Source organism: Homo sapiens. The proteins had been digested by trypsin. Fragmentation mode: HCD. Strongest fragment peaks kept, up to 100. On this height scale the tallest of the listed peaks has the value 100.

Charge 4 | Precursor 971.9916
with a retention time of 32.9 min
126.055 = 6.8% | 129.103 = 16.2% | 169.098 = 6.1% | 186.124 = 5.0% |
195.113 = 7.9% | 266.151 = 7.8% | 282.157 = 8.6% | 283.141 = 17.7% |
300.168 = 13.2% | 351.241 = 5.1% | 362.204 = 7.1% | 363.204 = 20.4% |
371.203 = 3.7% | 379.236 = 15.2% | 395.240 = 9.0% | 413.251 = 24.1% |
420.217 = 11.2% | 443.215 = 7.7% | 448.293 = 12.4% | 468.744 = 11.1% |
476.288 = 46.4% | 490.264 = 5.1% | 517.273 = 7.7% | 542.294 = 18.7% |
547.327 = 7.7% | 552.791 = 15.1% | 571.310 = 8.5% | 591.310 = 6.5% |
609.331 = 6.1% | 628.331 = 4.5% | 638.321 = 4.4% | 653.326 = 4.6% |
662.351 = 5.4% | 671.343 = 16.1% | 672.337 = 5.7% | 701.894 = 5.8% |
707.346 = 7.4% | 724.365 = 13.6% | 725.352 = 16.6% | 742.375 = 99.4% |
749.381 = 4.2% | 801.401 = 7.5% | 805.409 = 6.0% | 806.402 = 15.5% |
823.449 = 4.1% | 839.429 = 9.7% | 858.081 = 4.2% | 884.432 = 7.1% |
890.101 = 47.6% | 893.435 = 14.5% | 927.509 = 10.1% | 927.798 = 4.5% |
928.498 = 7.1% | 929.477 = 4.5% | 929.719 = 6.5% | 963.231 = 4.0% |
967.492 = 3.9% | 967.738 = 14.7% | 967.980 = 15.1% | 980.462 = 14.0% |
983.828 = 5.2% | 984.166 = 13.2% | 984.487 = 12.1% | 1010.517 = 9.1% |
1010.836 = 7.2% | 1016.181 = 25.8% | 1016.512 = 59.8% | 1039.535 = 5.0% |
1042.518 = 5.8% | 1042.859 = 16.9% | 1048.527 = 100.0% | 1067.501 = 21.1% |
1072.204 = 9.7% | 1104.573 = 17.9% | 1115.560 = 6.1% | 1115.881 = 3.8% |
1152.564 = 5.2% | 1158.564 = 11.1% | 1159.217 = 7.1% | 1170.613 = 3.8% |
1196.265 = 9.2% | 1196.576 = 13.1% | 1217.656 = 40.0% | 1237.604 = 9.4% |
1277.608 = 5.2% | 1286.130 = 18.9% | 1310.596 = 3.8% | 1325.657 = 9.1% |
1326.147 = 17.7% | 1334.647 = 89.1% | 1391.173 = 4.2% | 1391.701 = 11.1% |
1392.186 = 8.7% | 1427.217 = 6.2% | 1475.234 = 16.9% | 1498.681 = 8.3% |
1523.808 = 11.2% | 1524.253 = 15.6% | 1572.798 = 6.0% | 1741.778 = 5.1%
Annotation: 362.204 y3 | 490.264 y4 | 591.310 y5 | 662.351 y6 | 749.381 y7 | 806.402 y8 | 893.435 y9 | 980.462 y10 | 1067.501 y11 | 1310.596 y13 | 1498.681 y15 | 1741.778 y17 | 1237.604 y24++ | 1286.130 y25++ | 1334.647 y26++ | 890.101 y26+++ | 1391.173 y27++ | 927.798 y27+++ | 1475.234 y29++ | 983.828 y29+++ | 1016.181 y30+++ | 1048.527 y31+++ | 1072.204 y32+++ | 300.168 b3 | 413.251 b4 | 542.294 b5 | 671.343 b6 | 742.375 b7 | 839.429 b8 | 420.217 b8++ | 468.744 b9++ | 517.273 b10++ | 1104.573 b11 | 552.791 b11++ | 1217.656 b12 | 609.331 b12++ | 129.103 y1-H2O | 1277.608 y25-NH3++ | 1325.657 y26-H2O++ | 1326.147 y26-NH3++ | 282.157 b3-H2O | 283.141 b3-NH3 | 395.240 b4-H2O | 653.326 b6-H2O | 724.365 b7-H2O | 725.352 b7-NH3 | 1016.512 b10-NH3 | 967.492 precursor-H2O++++ | 967.738 precursor-NH3++++ | 169.098 internal AP | 186.124 internal GK | 195.113 internal PP | 266.151 internal APP | 363.204 internal APPP | 379.236 internal PPAL | 443.215 internal LEEA | 476.288 internal PPPAL | 967.980 precursor-NH3++++ M+1 | 984.166 y29+++ M+1
First choice: NGKLEEAPPPALPPPPRPVADKDTSNESSSGSATQNTK
ID confidence: 0.99
Modified residues: none | Calculated mass: 3883.9188 Da | Precursor error: +4.8 ppm | Matched intensity: 78% | Cleavages seen: 24 of 37 | Protein match: Muscarinic acetylcholine receptor M4 (CHRM4, P08173) | Protein positions: 269-306 | Observed mass: 3883.937 Da | Order not fixed by the main ion series: N1-K3, P15-D21, K22-D23, T24-S25, N26-E27, N36-K38